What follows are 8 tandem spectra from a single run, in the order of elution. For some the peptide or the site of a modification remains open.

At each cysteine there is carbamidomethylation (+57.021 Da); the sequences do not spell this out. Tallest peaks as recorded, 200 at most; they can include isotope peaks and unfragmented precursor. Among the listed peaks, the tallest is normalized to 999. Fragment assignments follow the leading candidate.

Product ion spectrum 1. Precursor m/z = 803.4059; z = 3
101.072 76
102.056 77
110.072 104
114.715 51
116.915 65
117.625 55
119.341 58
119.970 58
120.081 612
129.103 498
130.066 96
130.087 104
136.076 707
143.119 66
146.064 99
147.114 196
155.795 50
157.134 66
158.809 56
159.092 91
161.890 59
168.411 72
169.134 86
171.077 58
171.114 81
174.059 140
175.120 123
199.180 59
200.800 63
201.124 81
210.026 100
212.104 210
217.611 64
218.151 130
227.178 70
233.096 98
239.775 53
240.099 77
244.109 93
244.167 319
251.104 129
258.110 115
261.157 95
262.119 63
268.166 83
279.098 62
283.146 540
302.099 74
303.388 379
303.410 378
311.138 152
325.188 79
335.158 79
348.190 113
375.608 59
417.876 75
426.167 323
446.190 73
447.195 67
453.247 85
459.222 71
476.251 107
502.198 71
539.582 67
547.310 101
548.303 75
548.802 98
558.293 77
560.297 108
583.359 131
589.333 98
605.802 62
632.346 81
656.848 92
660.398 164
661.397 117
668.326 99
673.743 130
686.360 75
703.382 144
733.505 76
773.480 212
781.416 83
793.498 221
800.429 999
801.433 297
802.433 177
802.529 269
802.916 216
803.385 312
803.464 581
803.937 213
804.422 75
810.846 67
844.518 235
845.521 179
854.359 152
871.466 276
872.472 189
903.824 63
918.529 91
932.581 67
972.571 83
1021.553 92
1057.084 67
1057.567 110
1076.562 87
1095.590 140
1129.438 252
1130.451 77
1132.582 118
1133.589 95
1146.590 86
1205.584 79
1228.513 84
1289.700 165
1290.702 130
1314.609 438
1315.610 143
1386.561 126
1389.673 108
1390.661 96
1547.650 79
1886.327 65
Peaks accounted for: y_7 800.429, F immonium 120.081, y_1-18 129.103, y_7 iso1 801.433, y_8 871.466, y_1 147.114, y_8 iso1 872.472, y_7 iso2 802.433, b_7 703.382, y_11 1132.582, y_3 348.190, b_15 1389.673, y_4 476.251, y_1-17 130.087, y_5 589.333, y_2 261.157, y_11 iso1 1133.589, b_12 1146.590, internal PNIQ 453.247, b_6 632.346, internal PNI 325.188, E immonium 102.056, Q immonium 101.072, b_7-17 686.360, internal GDE 302.099, y_4-17 459.222, internal GGF 262.119
Proposed peptide: AKFGLDATAVGDEGGFAPNIQSNK with an M+1 precursor
Chance of being right: 99%
Close rivals: nothing close
Backbone bonds with an ion: 12 of 23

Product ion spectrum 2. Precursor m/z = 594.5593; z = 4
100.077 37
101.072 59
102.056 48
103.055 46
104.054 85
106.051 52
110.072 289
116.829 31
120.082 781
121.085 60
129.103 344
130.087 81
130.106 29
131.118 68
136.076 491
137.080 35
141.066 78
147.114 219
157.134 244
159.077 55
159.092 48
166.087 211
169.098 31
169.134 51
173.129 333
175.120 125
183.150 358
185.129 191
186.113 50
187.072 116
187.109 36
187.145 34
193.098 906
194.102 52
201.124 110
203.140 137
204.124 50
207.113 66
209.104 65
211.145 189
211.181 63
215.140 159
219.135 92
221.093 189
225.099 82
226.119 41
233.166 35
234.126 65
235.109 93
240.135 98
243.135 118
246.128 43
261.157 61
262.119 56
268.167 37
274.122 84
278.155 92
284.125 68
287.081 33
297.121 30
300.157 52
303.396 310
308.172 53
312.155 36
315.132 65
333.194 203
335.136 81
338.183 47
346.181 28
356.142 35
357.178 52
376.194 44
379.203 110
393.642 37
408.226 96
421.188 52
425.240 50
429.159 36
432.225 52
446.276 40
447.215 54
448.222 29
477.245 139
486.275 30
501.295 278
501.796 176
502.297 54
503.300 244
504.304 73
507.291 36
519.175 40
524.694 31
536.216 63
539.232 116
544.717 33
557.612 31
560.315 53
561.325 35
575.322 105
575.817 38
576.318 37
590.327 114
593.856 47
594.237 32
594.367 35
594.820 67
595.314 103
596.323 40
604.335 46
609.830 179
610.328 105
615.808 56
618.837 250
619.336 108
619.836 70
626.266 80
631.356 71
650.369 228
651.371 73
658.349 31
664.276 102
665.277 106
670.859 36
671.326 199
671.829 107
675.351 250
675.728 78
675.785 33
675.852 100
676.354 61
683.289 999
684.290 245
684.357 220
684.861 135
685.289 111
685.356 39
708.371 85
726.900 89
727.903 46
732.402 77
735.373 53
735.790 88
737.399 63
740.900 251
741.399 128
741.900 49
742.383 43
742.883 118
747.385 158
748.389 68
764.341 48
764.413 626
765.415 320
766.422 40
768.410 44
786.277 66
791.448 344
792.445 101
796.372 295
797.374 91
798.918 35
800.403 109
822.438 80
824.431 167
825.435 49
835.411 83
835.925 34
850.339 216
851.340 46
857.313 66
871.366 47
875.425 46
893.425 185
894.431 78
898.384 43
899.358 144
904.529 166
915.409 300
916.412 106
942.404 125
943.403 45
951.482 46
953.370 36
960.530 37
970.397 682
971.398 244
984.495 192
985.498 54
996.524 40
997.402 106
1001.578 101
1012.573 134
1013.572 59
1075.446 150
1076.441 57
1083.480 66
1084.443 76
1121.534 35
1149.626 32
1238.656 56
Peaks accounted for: y_6 683.289, y_1-18 129.103, y_7 796.372, H immonium 110.072, b_13^2 740.900, b_11^2 618.837, b_12-18^2 675.351, y_6 iso1 684.290, b_12^2 684.357, y_1 147.114, y_8 893.425, b_11-18^2 609.830, a_2 215.140, b_12^2 iso1 684.861, b_9 1012.573, b_13^2 iso1 741.399, b_2 243.135, y_4 539.232, y_6 iso2 685.289, y_3 379.203, b_11^2 iso1 619.336, y_6-18 665.277, b_11-18^2 iso1 610.328, b_10^2 575.322, b_12-18^2 iso1 675.852, y_2 278.155, y_7 iso1 797.374, M immonium 104.054, y_1-17 130.087, y_5 626.266, y_8 iso1 894.431, b_11^2 iso2 619.836, b_12-18^2 iso2 676.354, b_9 iso1 1013.572, y_8^2 447.215, b_3 357.178, b_13^2 iso2 741.900, E immonium 102.056, internal PLG 268.167, internal HSM 356.142, b_10 1149.626, y_1-18 iso1 130.106
Proposed peptide: LENKDISLVHSMIPLGSCTMK with an M+2 precursor
Chance of being right: 99%
Close rivals: nothing close
Backbone bonds with an ion: 14 of 20

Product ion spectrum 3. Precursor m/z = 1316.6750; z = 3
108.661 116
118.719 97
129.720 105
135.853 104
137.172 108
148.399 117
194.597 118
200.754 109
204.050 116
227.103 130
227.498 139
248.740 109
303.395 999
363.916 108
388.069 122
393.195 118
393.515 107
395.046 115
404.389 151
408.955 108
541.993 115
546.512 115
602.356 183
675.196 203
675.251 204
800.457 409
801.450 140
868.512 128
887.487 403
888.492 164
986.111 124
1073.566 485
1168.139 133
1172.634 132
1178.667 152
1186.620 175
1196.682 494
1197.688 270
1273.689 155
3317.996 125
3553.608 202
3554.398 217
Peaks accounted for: b_11 1196.682, y_10 1073.566, y_8 800.457, y_9 887.487, b_11 iso1 1197.688, y_6 602.356, y_9 iso1 888.492, y_12 1273.689, b_11-18 1178.667, y_11 1172.634, b_7 868.512
Proposed peptide: KHQVYIVGGTIPELGENDAIYNTCTVWSPTGDLVAK with an M+2 precursor
Chance of being right: 55%
Close rivals: anything else, 45%

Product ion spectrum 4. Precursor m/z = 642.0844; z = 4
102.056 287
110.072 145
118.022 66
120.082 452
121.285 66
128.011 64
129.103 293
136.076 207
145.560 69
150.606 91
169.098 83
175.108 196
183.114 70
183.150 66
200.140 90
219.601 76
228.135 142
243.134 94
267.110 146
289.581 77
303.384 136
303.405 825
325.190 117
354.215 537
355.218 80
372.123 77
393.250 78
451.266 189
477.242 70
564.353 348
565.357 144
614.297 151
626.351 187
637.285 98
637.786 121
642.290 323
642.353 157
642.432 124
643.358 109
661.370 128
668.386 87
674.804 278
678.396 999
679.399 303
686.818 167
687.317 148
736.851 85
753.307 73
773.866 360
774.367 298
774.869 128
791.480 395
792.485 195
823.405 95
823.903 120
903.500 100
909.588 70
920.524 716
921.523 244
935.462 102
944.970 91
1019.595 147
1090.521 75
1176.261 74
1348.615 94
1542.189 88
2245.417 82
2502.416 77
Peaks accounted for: b_7 678.396, b_9 920.524, b_4 354.215, F immonium 120.082, b_8 791.480, y_14^2 773.866, b_6 564.353, b_7 iso1 679.399, y_14^2 iso1 774.367, E immonium 102.056, b_9 iso1 921.523, y_2 175.108, b_8 iso1 792.485, b_5 451.266, b_10 1019.595, internal HE 267.110, H immonium 110.072, b_6 iso1 565.357, internal LN 228.135, y_14^2 iso2 774.869, b_7-17 661.370, y_15^2 iso1 823.903, internal PLN 325.190, y_9 935.462, b_9-17 903.500, y_15^2 823.405, internal LE 243.134, y_12 1348.615, internal LN-28 200.140, b_2-17 169.098, b_4 iso1 355.218
Proposed peptide: KGPAPLNLEVPTHEFPNEGLLVVG, carrying a calcium ion in place of two protons (+37.947 Da) at an undetermined site
Chance of being right: 40%
Close rivals: anything else, 60%

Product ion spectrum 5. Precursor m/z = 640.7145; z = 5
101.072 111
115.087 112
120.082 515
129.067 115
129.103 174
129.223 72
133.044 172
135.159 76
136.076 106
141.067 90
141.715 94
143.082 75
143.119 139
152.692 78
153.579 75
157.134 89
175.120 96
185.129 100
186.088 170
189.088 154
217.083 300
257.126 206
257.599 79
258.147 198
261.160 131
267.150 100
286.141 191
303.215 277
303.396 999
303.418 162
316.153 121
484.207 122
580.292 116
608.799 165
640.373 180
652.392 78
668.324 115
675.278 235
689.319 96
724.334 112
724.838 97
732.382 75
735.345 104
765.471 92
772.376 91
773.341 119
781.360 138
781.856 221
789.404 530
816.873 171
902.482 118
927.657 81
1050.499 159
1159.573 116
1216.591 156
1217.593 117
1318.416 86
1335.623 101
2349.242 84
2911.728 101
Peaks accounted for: y_6 789.404, F immonium 120.082, y_2 303.215, y_13^2 iso1 781.856, internal ANA 257.126, a_3 258.147, b_3 286.141, y_1-18 129.103, C(cam) immonium 133.044, y_14^2 816.873, y_10^2 608.799, y_10 1216.591, y_13^2 781.360, b_5-18 484.207, internal SEV 316.153, y_7 902.482, y_10 iso1 1217.593, y_9 1159.573, y_9^2 580.292, y_18^3 668.324, y_12^2 724.334, Q immonium 101.072, b_13-18 1335.623, y_12^2 iso1 724.838, y_6-17 772.376, y_5 732.382
Proposed peptide: DGISEVFDKFGGTVLANACGPCIGQWDRK with an M+2 precursor
Chance of being right: 90%
Close rivals: nothing close
Backbone bonds with an ion: 11 of 28

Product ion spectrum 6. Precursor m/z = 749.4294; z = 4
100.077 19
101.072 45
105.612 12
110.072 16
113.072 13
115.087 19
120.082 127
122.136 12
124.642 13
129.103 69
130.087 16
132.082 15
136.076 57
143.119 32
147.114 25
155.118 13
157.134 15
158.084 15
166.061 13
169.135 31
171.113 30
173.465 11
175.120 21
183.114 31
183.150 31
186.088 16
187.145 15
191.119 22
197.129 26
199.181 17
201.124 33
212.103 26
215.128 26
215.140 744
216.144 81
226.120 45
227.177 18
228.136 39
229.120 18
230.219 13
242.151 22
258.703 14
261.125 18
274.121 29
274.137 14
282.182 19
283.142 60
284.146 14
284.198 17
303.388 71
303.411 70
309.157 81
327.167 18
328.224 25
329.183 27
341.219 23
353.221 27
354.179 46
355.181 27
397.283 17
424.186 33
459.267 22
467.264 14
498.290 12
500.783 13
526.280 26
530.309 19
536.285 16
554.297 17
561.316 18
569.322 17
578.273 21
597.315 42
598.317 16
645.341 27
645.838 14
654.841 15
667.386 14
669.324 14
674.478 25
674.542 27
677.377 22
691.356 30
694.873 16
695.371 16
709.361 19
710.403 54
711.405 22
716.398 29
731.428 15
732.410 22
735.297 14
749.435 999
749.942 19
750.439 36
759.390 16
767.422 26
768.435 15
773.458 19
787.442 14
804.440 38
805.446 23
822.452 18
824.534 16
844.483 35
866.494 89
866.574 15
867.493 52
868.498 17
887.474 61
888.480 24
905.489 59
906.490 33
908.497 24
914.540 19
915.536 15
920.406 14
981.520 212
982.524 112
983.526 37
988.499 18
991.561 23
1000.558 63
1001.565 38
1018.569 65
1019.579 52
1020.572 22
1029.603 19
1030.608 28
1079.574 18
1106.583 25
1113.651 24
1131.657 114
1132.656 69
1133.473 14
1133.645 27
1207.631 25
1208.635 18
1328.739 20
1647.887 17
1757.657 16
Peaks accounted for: F immonium 120.082, y_1-18 129.103, Y immonium 136.076, Q immonium 101.072, y_7 804.440, y_6 691.356, y_1 147.114, b_3 328.224, y_7 iso1 805.446, y_8^2 459.267, y_5 578.273, b_2 227.177, a_2 199.181, y_1-17 130.087, b_20^3 768.435, b_13^2 787.442
Proposed peptide: LITKNM[Oxidation]IYELLKPFLGEGLLISTDQK with an M+1 precursor
Chance of being right: 40%
Close rivals: anything else, 60%

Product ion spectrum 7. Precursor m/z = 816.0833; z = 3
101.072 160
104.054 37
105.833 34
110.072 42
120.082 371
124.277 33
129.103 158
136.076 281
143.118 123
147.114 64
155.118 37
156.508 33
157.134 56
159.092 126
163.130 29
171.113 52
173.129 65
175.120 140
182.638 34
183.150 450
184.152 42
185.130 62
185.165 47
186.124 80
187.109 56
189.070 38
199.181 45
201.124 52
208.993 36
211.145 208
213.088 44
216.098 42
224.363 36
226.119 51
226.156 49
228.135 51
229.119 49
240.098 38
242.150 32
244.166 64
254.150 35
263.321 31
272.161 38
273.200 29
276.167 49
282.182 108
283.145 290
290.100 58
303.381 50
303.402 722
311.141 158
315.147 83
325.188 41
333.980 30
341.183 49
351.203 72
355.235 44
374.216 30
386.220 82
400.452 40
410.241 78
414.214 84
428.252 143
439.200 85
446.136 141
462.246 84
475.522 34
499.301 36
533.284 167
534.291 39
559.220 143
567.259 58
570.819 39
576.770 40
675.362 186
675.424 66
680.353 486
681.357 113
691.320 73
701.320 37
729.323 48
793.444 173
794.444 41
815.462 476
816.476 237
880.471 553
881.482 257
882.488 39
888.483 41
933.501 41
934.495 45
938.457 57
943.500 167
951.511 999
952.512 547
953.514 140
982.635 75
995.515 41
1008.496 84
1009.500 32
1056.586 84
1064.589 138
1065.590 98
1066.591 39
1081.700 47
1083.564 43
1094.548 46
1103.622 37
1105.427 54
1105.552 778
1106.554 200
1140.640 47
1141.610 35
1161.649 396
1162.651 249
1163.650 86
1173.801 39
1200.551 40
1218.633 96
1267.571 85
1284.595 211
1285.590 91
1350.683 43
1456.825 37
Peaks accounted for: y_8 951.511, y_7 880.471, y_8 iso1 952.512, y_5 680.353, internal PI-28 183.150, y_10 1161.649, F immonium 120.082, a_2 283.145, Y immonium 136.076, y_10 iso1 1162.651, b_11 1284.595, internal PI 211.145, y_6 793.444, y_4 533.284, Q immonium 101.072, b_2 311.141, y_1 175.120, y_8 iso2 953.514, y_9 1064.589, W immonium 159.092, y_5 iso1 681.357, internal PIA 282.182, y_9 iso1 1065.590, b_11 iso1 1285.590, y_10 iso2 1163.650, b_3 439.200, b_11-17 1267.571, y_3 462.246, internal GK 186.124, b_12^2 691.320, internal SI-28 173.129, internal IA 185.130, b_4 567.259, internal IA-28 157.134, internal SI 201.124, y_2 276.167, internal PI-28 iso1 184.152, internal TN 216.098, internal NPI 325.188, y_6 iso1 794.444, y_8-18 933.501, y_18-17^2 995.515, b_10-18^2 576.770, y_9 iso2 1066.591, y_4 iso1 534.291, internal IAS 272.161, internal IAS-18 254.150
Proposed peptide: FYQQGKETSTNPIASIFAWTR with an M+1 precursor
Chance of being right: 99%
Close rivals: nothing close
Backbone bonds with an ion: 13 of 20

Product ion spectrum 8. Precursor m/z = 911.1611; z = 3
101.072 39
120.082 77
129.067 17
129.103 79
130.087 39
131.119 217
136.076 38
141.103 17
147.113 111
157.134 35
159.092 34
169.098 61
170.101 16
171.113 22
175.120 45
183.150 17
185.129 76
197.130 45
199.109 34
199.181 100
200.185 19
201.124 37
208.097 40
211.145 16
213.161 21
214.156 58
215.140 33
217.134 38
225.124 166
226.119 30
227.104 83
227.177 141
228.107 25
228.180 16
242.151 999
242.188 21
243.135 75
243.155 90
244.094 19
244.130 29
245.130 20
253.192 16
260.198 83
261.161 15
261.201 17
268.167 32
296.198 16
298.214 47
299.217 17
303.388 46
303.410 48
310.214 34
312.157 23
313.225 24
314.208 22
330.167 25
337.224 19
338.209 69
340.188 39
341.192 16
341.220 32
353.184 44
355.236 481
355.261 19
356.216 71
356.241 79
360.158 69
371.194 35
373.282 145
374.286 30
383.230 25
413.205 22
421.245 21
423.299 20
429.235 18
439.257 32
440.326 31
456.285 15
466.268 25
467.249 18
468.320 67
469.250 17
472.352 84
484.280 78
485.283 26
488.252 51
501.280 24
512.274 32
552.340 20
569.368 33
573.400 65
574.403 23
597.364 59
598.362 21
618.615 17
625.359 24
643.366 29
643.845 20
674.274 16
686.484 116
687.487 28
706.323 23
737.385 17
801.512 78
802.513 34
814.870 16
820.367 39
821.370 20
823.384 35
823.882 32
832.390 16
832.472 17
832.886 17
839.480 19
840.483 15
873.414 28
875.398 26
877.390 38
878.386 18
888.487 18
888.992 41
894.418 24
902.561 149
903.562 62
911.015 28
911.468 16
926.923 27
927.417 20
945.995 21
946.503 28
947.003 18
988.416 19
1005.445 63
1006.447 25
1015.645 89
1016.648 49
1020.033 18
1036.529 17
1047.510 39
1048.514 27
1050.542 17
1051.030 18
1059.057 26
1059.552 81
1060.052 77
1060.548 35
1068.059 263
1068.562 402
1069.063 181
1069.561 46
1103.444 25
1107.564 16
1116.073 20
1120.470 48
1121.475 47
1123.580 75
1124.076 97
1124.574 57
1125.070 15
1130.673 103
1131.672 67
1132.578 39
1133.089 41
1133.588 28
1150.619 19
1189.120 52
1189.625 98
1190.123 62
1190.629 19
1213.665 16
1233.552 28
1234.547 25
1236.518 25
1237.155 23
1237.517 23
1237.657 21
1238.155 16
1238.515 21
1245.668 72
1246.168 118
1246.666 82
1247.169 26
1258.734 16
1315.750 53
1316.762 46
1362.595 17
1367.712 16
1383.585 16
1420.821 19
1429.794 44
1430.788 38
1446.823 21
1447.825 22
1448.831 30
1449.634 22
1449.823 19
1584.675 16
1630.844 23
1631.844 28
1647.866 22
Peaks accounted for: b_2 242.151, b_3 355.236, y_18^2 iso1 1068.562, y_18^2 1068.059, y_18^2 iso2 1069.063, b_2-17 225.124, y_8 902.561, y_3 373.282, internal LL 227.177, y_21^2 iso1 1246.168, y_6 686.484, y_1 147.113, y_10 1130.673, internal LL-28 199.181, y_20^2 iso1 1189.625, y_19-18^2 iso1 1124.076, b_2 iso1 243.155, y_9 1015.645, y_4 472.352, y_2 260.198, internal EP 227.104, y_21^2 iso2 1246.666, y_18-17^2 1059.552, y_1-18 129.103, b_3 iso1 356.241, internal QLLE 484.280, y_7 801.512, F immonium 120.082, y_18-17^2 iso1 1060.052, y_19-18^2 1123.580, internal LE 243.135, y_21^2 1245.668, b_3-17 338.209, internal PFD 360.158, b_4 468.320, y_10 iso1 1131.672, y_5 573.400, y_20^2 iso2 1190.123, y_8 iso1 903.562, b_5 597.364, a_2 214.156, y_19-18^2 iso2 1124.574, y_12 1315.750, y_20^2 1189.120, internal PFDK 488.252, y_9 iso1 1016.648, y_12 iso1 1316.762, y_18^2 iso3 1069.561, internal LT-18 197.130, y_13 1429.794, y_19^2 iso1 1133.089, Q immonium 101.072, internal LEP 340.188, y_1-17 130.087, internal PFDKW[Dioxidation]N 820.367, y_19^2 1132.578, internal PF-28 217.134, y_13 iso1 1430.788, internal TV 201.124, y_18-17^2 iso2 1060.548, W immonium 159.092, y_7 iso1 802.513, internal EP-28 199.109, internal LT 215.140, a_5 569.368, a_4 440.326, y_3 iso1 374.286, internal DK 244.130, y_14-17 iso1 1631.844, y_19^2 iso2 1133.588, y_16^2 iso1 946.503, y_6 iso1 687.487, y_18-18^2 1059.057, internal QLLE iso1 485.283, y_21^2 iso3 1247.169, internal EP iso1 228.107, internal DLT 330.167, y_21-17^2 1237.155, internal DLT-18 312.157, internal PFDKW[Dioxidation] 706.323, y_5 iso1 574.403, y_14-17 1630.844, internal LTV 314.208, y_14 1647.866, b_5 iso1 598.362, internal VL 213.161, y_2-18 242.188, y_16^2 945.995, y_21-17^2 iso1 1237.657, internal PF 245.130, internal PFDKW[Dioxidation]N iso1 821.370, b_3-18 337.224, y_20^2 iso3 1190.629, internal LL-28 iso1 200.185, internal QD 244.094, internal DLTV 429.235, y_16^2 iso2 947.003, y_15^2 888.487, y_2 iso1 261.201, internal LEP iso1 341.192, internal LL iso1 228.180, internal LTV-18 296.198, y_11 1258.734, y_21-17^2 iso2 1238.155, y_19-18^2 iso3 1125.070
Proposed peptide: LQLLEPFDKW[Dioxidation]NGQDLTDLTVLIK
Chance of being right: 85%
Close rivals: anything else, 15%
Backbone bonds with an ion: 20 of 22

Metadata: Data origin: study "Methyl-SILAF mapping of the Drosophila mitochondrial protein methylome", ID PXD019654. The sample analysed here came from Drosophila melanogaster. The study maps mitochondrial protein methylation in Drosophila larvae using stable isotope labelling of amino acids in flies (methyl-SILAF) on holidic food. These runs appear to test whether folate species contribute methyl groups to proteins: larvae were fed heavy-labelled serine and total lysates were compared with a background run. Protease used: trypsin. Fragmentation used: HCD.